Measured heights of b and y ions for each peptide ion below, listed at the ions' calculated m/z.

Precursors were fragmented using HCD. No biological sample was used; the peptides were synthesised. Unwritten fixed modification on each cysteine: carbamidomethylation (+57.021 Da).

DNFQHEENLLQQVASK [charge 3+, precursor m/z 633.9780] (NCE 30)
(147.1128 15) (y1)
(230.0771 18) (b2)
(234.1448 19) (y2)
(305.1819 25) (y3)
(330.6874 6) (y6++)
(377.1456 3) (b3)
(387.2294 8) (y7++)
(404.2504 19) (y4)
(443.7715 2) (y8++)
(450.6778 3) (b7++)
(507.6992 20) (b8++)
(532.3090 30) (y5)
(564.2413 24) (b9++)
(620.7833 3) (b10++)
(642.2631 2) (b5)
(660.3675 100) (y6)
(684.8126 2) (b11++)
(698.3650 5) (y12++)
(748.8419 3) (b12++)
(762.3943 9) (y13++)
(771.3057 4) (b6)
(773.4516 53) (y7)
(835.9285 11) (y14++)
(886.5356 5) (y8)
(900.3483 11) (b7)
(1000.5786 3) (y9)
(1014.3912 46) (b8)
(1127.4752 30) (b9)
(1240.5593 6) (b10)

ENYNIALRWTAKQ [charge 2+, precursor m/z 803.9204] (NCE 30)
(147.0764 47) (y1)
(244.0928 64) (b2)
(275.1714 59) (y2)
(346.2085 24) (y3)
(407.1561 21) (b3)
(447.2562 11) (y4)
(521.1990 29) (b4)
(543.8246 4) (y9++)
(600.8460 9) (y10++)
(631.3198 3) (b10++)
(633.3355 12) (y5)
(634.2831 16) (b5)
(666.8384 2) (b11++)
(682.3777 25) (y11++)
(705.3203 7) (b6)
(730.8859 14) (b12++)
(739.3992 13) (y12++)
(789.4366 32) (y6)
(818.4043 3) (b7)
(902.5207 34) (y7)
(973.5578 100) (y8)
(1086.6418 27) (y9)
(1160.5847 10) (b9)
(1200.6848 33) (y10)
(1261.6324 26) (b10)
(1332.6696 46) (b11)
(1363.7480 12) (y11)
(1460.7645 19) (b12)

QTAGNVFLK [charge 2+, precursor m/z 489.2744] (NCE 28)
(147.1128 56) (y1)
(230.1135 14) (b2)
(260.1969 36) (y2)
(301.1506 2) (b3)
(339.2027 2) (y6++)
(358.1721 1) (b4)
(374.7213 14) (y7++)
(407.2653 48) (y3)
(425.2451 3) (y8++)
(506.3337 27) (y4)
(571.2834 2) (b6)
(620.3766 21) (y5)
(677.3981 85) (y6)
(748.4352 100) (y7)
(849.4828 23) (y8)

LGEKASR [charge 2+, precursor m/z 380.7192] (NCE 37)
(171.1128 24) (b2)
(175.1190 40) (y1)
(231.1452 14) (y4++)
(262.1510 22) (y2)
(324.1772 34) (y6++)
(333.1881 100) (y3)
(461.2831 83) (y4)
(590.3256 23) (y5)
(647.3471 100) (y6)